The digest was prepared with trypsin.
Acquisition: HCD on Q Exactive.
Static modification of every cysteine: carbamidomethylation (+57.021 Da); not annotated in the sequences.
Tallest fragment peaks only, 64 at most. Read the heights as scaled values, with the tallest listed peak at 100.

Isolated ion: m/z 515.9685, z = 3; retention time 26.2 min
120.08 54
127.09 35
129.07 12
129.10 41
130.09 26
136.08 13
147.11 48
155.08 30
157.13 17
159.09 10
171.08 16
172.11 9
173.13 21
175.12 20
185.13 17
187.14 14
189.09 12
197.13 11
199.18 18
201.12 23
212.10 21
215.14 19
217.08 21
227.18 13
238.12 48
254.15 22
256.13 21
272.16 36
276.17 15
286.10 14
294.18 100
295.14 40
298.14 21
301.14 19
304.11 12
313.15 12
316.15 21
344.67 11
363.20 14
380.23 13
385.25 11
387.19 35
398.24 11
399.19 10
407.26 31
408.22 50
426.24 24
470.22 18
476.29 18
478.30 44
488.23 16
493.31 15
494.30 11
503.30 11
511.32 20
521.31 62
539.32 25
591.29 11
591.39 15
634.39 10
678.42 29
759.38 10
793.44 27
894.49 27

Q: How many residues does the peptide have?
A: The peptide is 15 residues long.

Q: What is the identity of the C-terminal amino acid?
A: The residue is lysine (K).

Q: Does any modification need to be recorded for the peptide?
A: No.

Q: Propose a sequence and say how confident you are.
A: GPGTLLITDSLAIFK
Match probability: 99%

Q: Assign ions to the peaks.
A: 120.08 (imm F), 127.09 (a2), 129.10 (y1-H2O), 130.09 (y1-NH3), 147.11 (y1), 155.08 (b2), 157.13 (int(LA-CO)), 173.13 (int(SL-CO)), 185.13 (int(LA)), 187.14 (int(TL-CO)), 189.09 (int(TD-CO)), 197.13 (int(TL-H2O)), 199.18 (int(LL-CO)), 201.12 (int(SL)), 212.10 (b3), 215.14 (int(TL)), 217.08 (int(TD)), 227.18 (int(LL)), 238.12 (int(PGT-H2O)), 254.15 (int(GTL-H2O)), 256.13 (int(PGT)), 272.16 (int(GTL)), 276.17 (y2-H2O), 286.10 (int(TDS-H2O)), 294.18 (y2), 295.14 (b4-H2O), 298.14 (int(DSL-H2O)), 304.11 (int(TDS)), 313.15 (b4), 316.15 (int(DSL)), 385.25 (int(GTLL)), 387.19 (int(DSLA)), 398.24 (a5), 407.26 (y3), 408.22 (b5-H2O), 426.24 (b5), 478.30 (y4), 511.32 (a6), 521.31 (b6-H2O), 539.32 (b6), 591.39 (y5), 634.39 (b7-H2O), 678.42 (y6), 793.44 (y7), 894.49 (y8)